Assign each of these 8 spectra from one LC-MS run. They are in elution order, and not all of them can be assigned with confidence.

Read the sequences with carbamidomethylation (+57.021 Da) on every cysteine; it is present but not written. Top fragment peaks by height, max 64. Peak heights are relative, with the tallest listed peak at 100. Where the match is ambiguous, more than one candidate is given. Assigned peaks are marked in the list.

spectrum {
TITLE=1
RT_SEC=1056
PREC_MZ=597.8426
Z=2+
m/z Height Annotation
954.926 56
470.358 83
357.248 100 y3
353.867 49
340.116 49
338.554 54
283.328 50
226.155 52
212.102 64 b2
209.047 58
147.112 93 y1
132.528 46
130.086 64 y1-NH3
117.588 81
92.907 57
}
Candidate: NPSVNTPKPIK
Match probability: 0.90
Elemental formula: C53H91N15O16 | Calculated mass: 1193.6768 Da | Residues the ladder does not order: N1-P2, S3-K8, P9-I10

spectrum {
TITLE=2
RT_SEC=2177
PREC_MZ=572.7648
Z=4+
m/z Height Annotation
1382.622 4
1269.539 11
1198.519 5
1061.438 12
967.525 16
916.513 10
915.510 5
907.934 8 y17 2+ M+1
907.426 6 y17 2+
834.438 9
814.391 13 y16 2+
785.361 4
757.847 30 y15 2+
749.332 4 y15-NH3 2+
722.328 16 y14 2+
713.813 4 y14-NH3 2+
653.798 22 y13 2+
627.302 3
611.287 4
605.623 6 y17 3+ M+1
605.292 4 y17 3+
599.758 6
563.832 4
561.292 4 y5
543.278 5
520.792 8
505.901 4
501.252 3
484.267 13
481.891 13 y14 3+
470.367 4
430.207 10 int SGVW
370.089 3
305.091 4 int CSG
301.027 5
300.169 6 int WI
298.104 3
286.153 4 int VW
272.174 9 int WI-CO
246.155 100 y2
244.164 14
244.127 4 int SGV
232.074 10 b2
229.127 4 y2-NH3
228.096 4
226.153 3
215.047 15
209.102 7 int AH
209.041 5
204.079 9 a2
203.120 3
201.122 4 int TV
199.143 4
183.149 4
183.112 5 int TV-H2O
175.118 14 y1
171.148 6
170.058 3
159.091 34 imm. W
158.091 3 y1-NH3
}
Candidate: ACSGVWIAHGSGSADRDTVDAR
Match probability: 0.90
Elemental formula: C93H146N32O34S | Calculated mass: 2287.0400 Da | Residues the ladder does not order: A1-C2, S3-V5, G10-D17, T18-D20

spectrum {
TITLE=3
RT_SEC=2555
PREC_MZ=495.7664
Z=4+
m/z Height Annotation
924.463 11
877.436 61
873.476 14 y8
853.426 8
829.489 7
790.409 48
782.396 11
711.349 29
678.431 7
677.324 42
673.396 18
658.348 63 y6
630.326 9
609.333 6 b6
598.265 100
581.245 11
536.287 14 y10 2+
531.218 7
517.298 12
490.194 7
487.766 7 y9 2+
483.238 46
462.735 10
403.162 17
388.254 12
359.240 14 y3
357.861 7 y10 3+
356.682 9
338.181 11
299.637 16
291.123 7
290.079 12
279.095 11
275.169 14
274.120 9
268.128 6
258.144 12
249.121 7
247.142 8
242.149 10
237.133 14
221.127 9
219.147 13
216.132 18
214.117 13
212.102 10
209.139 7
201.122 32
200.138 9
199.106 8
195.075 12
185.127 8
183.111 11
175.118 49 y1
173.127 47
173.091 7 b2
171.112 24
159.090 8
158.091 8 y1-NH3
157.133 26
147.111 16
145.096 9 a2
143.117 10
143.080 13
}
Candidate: ATTVHVAIDPTSKPSDLAR via the M+1 peak
Match probability: 0.90
Elemental formula: C85H143N25O29 | Calculated mass: 1978.0484 Da | Residues the ladder does not order: A1-T2, T3-V6, A7-D9, S12-K13, P14-D16, L17-A18
Probably co-isolated: LSLCELQK/2 at m/z 495.77, with y1 147.111, b2 201.122, y2 275.169, y3 388.254, y4 517.298, y5 677.324, y6 790.409, y7 877.436

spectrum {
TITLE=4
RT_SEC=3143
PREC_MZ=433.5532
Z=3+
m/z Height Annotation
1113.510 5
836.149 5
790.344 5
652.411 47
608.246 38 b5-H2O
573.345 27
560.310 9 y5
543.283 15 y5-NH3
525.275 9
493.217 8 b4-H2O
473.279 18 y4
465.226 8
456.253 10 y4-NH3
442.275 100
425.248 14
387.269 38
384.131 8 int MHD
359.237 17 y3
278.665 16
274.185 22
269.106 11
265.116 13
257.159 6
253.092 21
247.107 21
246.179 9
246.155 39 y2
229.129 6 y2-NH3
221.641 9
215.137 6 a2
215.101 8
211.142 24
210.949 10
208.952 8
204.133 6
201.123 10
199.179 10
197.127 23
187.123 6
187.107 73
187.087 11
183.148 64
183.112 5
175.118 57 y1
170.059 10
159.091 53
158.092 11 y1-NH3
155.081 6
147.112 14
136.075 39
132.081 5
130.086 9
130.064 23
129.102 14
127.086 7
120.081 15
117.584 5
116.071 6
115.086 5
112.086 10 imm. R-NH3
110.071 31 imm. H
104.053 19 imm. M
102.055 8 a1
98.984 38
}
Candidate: ELMHDLSNIAR
Match probability: 0.99
Elemental formula: C54H91N17O18S | Calculated mass: 1297.6449 Da | Residues the ladder does not order: E1-L6

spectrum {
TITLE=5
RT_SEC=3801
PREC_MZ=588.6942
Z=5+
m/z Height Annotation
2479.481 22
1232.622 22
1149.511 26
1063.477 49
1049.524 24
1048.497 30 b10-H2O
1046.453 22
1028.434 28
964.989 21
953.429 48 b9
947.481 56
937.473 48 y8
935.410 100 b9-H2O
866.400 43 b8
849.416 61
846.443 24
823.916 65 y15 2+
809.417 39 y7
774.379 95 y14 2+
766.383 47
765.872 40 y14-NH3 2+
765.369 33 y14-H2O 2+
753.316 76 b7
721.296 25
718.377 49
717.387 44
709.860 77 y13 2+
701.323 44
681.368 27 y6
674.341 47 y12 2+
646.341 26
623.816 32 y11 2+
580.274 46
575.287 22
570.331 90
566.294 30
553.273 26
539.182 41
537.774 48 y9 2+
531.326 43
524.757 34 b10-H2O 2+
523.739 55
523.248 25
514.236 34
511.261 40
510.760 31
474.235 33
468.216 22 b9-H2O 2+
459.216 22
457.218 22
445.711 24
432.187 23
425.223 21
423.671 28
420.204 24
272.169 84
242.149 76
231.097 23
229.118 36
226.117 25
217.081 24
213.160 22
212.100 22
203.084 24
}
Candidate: TLNHGDDISLQVVEATTAHQQYGTGRK
Match probability: 0.90
Elemental formula: C124H199N39O44 | Calculated mass: 2938.4533 Da | Residues the ladder does not order: T1-D7, L10-V12, T17-A18, Y22-K27

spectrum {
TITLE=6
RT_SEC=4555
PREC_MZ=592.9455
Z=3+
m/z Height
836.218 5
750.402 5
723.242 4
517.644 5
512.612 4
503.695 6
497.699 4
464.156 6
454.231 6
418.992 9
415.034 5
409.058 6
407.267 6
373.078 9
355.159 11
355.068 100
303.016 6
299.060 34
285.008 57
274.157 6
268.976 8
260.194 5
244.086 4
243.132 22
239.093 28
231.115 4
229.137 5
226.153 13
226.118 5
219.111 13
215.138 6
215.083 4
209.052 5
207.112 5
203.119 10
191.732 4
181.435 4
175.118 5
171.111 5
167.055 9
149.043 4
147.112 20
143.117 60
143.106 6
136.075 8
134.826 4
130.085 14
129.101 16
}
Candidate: not identified

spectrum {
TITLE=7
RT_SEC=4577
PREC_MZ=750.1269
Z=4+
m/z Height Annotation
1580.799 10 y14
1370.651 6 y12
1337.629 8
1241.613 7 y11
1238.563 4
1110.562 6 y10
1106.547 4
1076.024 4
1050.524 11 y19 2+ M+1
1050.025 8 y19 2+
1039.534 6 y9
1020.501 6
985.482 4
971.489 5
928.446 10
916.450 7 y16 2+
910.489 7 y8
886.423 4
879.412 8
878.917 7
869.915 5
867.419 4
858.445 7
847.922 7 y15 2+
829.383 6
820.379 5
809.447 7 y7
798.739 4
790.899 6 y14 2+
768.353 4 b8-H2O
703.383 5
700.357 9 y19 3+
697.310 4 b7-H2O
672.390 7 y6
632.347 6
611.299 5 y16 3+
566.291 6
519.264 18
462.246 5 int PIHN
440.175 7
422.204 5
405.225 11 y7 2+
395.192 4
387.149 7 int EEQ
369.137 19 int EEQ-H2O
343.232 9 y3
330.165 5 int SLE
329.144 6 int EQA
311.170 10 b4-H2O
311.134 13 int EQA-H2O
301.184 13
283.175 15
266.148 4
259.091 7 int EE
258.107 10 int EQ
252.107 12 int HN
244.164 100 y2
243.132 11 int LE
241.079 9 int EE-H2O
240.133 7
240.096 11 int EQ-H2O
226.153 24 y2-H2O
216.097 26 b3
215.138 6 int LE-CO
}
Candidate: AGSLEEQAIGPIHNPIEMAETHETVVPK
Match probability: 0.99
Elemental formula: C130H209N35O44S | Calculated mass: 2996.4913 Da | Residues the ladder does not order: A1-S3, L4-I9, G10-I12, P15-I16, E23-V25, P27-K28

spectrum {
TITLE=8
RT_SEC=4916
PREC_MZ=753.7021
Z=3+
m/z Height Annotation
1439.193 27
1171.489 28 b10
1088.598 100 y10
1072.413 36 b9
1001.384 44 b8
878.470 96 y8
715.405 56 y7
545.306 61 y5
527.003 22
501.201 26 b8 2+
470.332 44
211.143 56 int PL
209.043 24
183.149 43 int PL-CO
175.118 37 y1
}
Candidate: M[Oxidation]THEELEDAVPLYAVGALER
Match probability: 0.90
Elemental formula: C98H155N25O34S | Calculated mass: 2258.0889 Da | Residues the ladder does not order: M1-D8, P11-L12, A14-V15, G16-E19

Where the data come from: The analysed material came from Nitrospira moscoviensis. Conditions of this sample: run type: fraction series; strain: M-1; genome: NZ_CP011801.1; material: cells; medium: NOB mineral salts medium with nitrite; setting: membrane bioreactor, steady state; extract: soluble protein fraction, high pH reversed-phase fractionated; fraction: high pH fraction 4. The protein sample was treated with trypsin for digestion. Acquired on Q Exactive.